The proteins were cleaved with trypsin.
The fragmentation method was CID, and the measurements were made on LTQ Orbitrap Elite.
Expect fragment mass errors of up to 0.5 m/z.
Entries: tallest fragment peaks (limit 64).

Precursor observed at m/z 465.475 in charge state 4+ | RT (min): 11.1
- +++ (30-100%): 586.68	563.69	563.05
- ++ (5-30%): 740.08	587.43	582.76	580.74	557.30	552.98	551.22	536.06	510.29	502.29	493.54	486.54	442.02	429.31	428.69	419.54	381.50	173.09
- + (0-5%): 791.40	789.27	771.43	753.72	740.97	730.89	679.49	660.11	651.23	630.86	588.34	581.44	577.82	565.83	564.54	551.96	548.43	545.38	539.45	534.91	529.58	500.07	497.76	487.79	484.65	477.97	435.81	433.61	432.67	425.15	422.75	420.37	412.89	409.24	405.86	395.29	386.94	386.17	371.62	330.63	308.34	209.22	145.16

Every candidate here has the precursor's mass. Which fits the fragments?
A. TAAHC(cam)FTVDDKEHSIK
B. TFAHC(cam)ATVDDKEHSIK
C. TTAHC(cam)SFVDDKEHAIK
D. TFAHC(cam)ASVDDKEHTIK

Option A.

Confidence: confident
Matched peaks:
* 173.09 = b2
* 428.69 = y7++
* 486.54 = y8++
* 493.54 = b9-H2O++ or y12+++
* 502.29 = b9++
* 536.06 = y9++
* 551.22 = b10-H2O++ or b10-NH3++
* 563.05 = y14+++
* 580.74 = y15-H2O+++
* 586.68 = y10++ or y15+++
* 789.27 = b7